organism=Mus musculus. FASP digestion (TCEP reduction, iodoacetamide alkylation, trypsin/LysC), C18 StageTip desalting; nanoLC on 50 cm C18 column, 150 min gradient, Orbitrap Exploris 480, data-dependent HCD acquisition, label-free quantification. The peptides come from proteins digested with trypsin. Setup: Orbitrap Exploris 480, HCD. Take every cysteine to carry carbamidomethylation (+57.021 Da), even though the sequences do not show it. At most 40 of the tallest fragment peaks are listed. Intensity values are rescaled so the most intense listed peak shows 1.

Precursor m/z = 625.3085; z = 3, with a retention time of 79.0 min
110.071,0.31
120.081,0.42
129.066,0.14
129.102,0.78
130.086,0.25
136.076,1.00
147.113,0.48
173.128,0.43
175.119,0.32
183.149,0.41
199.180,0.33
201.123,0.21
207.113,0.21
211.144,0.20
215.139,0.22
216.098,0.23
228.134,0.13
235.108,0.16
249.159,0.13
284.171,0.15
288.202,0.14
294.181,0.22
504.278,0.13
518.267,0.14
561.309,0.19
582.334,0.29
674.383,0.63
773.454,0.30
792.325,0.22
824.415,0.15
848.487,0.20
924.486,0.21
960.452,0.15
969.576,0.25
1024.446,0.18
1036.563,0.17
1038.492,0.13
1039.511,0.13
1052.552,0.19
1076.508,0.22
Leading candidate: IHDNNESYQVGLSELR (strong)
Mods: none | Formula: C79H124N24O29 | Precursor mass error: +3.8 ppm | Share of listed intensity explained: 28% | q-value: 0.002 | From protein: RB1-inducible coiled-coil protein 1 (Rb1cc1, Q9ESK9) | Protein positions: 1107-1122 | Measured neutral mass: 1872.904 Da
Identified fragments: 110.071: H immonium | 136.076: Y immonium | 175.119: y1 | 288.202: y2 | 504.278: y4 | 674.383: y6 | 773.454: y7 | 792.325: b7-H2O